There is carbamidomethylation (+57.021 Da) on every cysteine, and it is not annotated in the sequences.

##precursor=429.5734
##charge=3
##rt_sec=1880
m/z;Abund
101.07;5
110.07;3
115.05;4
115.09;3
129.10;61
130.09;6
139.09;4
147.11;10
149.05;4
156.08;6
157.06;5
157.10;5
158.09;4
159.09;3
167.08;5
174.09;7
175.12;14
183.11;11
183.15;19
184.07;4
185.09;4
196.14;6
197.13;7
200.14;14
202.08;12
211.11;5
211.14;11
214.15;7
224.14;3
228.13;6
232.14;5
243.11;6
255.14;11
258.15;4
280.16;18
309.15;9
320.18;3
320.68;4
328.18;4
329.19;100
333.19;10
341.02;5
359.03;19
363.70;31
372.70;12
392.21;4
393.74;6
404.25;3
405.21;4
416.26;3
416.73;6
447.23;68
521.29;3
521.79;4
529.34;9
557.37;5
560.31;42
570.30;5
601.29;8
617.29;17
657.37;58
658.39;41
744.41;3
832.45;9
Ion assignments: 147.11: y1 +K; 404.25: y3 +KE; 832.45: y7; 416.73: y7++; 228.13: b2 +LN; 129.10: y1-H2O; 130.09: y1-NH3; 258.15: y2-H2O; 521.29: y9-H2O++; 211.11: b2-NH3; 200.14: a2; 101.07: Q immonium
Sequences that fit:
1) LNQVSNNIKEK [0.90]
PTMs: none; Calculated mass: 1285.6990 Da; Error: -0.5 ppm; Intensity explained: 17%; Backbone bonds with an ion: 4 of 10; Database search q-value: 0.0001; Taxon: Mus musculus; Observed mass: 1285.698 Da; Residues the ladder does not order: L1-N2, Q3-V4, S5-I8, K9-E10

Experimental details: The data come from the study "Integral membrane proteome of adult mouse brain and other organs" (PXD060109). Origin (species): Mus musculus. Digestion was done with trypsin.